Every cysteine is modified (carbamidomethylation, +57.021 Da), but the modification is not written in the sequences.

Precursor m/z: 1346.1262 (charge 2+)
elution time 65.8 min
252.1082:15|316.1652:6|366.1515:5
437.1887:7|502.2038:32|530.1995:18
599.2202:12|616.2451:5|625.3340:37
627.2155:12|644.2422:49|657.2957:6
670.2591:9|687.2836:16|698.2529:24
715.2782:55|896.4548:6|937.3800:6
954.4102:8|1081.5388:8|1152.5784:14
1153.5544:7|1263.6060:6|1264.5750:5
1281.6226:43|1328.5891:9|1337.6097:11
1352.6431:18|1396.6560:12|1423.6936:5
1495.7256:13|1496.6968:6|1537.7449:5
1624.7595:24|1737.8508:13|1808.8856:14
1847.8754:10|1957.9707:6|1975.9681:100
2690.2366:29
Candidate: YDNHNAPAAIEVDEAANRDPAFYK, probability 99%
Chemical formula: C118H171N33O40
Calculated monoisotopic mass: 2690.2361 Da
Bond coverage: 14 of 23
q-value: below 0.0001
Measured neutral mass: 2690.238 Da
Order taken from the database: D2-H4, P7-A8, A16-N17, R18-D19, P20-K24
Peak assignments:
int. NH 252.1082
int. PAF 316.1652
int. NHN 366.1515
int. NHNA 437.1887
a4 502.2038
b4 530.1995
a5 616.2451
y5 625.3340
b5-NH3 627.2155
b5 644.2422
a6 687.2836
b6-NH3 698.2529
b6 715.2782
y7 896.4548
b9-NH3 937.3800
b9 954.4102
y9 1081.5388
y10 1152.5784
y11-H2O 1263.6060
y23++ 1264.5750
y11 1281.6226
precursor-NH3++ 1337.6097
y12 1396.6560
y13 1495.7256
y14 1624.7595
y15 1737.8508
y16 1808.8856

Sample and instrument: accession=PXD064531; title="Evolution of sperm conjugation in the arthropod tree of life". Conditions of this sample: organism: Cuerna striata; material: spermatostyles (pooled from several males); extract: SDS-PAGE gel slice, in-gel tryptic digest; fraction: gel slice 3. Proteins were cut into peptides with trypsin. Instrument: Orbitrap Fusion Lumos.